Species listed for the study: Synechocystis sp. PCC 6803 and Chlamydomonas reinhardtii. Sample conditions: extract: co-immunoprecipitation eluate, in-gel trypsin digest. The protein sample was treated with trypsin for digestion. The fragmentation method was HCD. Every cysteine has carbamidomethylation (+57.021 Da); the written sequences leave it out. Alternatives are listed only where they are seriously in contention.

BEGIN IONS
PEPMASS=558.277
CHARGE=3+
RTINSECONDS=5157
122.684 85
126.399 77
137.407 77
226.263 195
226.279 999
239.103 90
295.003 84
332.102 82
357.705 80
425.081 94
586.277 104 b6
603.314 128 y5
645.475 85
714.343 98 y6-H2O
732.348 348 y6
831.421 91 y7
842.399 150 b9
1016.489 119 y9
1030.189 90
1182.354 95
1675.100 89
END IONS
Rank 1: TGEANLANAVEELGER
Est. probability: 90%
Next best: none close
Modified residues: none; Calculated mass: 1671.8064 Da; Explained intensity: 32%; Bonds covered: 5 of 15; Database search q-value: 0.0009; Protein: Uncharacterized protein (CHLRE_18g749797v5, A0A2K3CNK3); Protein positions: 864-879; Organism: Chlamydomonas reinhardtii; Order not shown by the fragments: T1-L6, N8-A9, E12-R16